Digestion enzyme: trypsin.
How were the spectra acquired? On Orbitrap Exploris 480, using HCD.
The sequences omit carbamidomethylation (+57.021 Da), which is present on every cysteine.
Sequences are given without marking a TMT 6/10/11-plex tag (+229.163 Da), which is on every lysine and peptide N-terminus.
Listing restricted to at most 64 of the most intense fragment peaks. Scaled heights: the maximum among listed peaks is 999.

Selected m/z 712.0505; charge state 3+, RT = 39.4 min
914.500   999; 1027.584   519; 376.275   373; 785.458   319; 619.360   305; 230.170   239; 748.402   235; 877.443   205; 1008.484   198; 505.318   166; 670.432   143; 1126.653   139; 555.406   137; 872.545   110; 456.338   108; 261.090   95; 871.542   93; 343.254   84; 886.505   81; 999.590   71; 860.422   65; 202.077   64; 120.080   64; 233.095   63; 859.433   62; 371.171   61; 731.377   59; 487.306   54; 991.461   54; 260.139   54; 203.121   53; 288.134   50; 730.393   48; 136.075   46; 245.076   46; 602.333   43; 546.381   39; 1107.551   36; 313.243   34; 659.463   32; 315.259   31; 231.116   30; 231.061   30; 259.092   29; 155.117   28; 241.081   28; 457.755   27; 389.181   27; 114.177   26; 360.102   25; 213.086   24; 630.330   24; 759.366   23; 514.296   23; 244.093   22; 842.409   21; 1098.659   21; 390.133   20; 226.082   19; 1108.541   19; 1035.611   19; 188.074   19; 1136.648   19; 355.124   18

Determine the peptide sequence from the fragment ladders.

The precursor, m/z 712.0505 with charge state 3+, has neutral mass 2133.130 Da.

For the y series, read from the C-terminus and start from water plus a proton (19.018):
y1 376.275: +357.257 = K(+229.16)
y2 505.318: +129.043 = E
y3 619.360: +114.042 = N
y4 748.402: +129.042 = E
y5 877.443: +129.041 = E
y6 1008.484: +131.041 = M
y7 1107.551: +99.067 = V
Remaining mass between the last y ion and MH+: 1026.59 = an unread stretch

The b ladder begins at 1.007 (a proton) and is read from the N-terminus:
b1 343.254: +342.247 = L/I with the terminal +229.16
b2 456.338: +113.084 = L/I
b3 555.406: +99.068 = V
b4 670.432: +115.026 = D
b5 785.458: +115.026 = D
b6 914.500: +129.042 = E
b7 1027.584: +113.084 = L/I
b8 1126.653: +99.069 = V

The spectrum is assigned to ILVDDELVMEENEK, calculated mass 2133.128 Da. Note that the steps do not separate L from I.

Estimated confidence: 99%
Identified fragments: {"internal VM-CO": 203.121, "internal EN-H2O": 226.082, "tag ion": 230.170, "internal DD": 231.061, "internal VM": 231.116, "internal ME-CO": 233.095, "internal EE-H2O": 241.081, "internal EN": 244.093, "internal DE": 245.076, "internal EE": 259.092, "internal ME": 261.090, "a1": 315.259, "b1": 343.254, "internal DDE": 360.102, "y1": 376.275, "internal MEE": 390.133, "b2": 456.338, "y2-H2O": 487.306, "y2": 505.318, "b3": 555.406, "y3-NH3": 602.333, "y3": 619.360, "b4": 670.432, "y4-H2O": 730.393, "y4-NH3": 731.377, "y4": 748.402, "b5": 785.458, "y5-H2O": 859.433, "y5-NH3": 860.422, "y5": 877.443, "a6": 886.505, "b6": 914.500, "y6-NH3": 991.461, "a7": 999.590, "y6": 1008.484, "b7": 1027.584, "a8": 1098.659, "y7": 1107.551, "b8": 1126.653}